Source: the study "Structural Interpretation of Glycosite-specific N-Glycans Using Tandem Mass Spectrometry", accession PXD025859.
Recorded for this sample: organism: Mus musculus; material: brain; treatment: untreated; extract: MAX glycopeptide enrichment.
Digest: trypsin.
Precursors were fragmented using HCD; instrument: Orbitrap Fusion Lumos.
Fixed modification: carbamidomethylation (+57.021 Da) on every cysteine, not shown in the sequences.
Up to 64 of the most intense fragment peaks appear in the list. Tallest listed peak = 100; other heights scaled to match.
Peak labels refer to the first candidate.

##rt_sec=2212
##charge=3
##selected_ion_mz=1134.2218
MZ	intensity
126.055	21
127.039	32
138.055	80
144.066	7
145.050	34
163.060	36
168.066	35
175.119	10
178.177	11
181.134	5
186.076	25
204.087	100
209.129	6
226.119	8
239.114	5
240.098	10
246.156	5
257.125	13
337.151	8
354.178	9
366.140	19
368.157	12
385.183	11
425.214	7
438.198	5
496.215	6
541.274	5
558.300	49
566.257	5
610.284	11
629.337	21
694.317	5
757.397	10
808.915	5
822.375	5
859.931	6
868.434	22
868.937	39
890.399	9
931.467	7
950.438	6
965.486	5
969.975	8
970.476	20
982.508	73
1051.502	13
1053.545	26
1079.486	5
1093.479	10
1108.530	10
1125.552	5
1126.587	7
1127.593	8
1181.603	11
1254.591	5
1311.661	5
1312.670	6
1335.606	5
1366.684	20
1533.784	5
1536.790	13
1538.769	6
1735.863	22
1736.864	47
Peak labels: 175.12 -> y1; 226.12 -> b2; 246.16 -> y2; 337.15 -> b3-NH3; 354.18 -> b3; 385.18 -> internal QQQ; 425.21 -> internal QQAP; 438.20 -> b4-NH3; 541.27 -> y5-NH3; 558.30 -> y5; 566.26 -> b5-NH3; 629.34 -> y6; 694.32 -> b6-NH3; 757.40 -> y7; 822.38 -> b7-H2O; 868.43 -> y8-NH3; 950.44 -> b8-H2O; 965.49 -> y9-NH3; 982.51 -> y9; 1053.55 -> y10; 1079.49 -> b9-NH3; 1181.60 -> y11; 1335.61 -> b11-NH3; 1366.68 -> y13; 1536.79 -> y15
Candidate sequences:
* QPQTQQQ(deam)QQQQQQQQGLGQQAPQQAPSQAR: less likely
* QPQTQQ(deam)QQQQQQQQQGLGQQAPQQAPSQAR: less likely
* QPQTQQQQQ(deam)QQQQQQGLGQQAPQQAPSQAR: less likely
* QPQTQ(deam)QQQQQQQQQQGLGQQAPQQAPSQAR: less likely
Positional isomers that this scan does not fully resolve.
Neutral mass: 3399.644 Da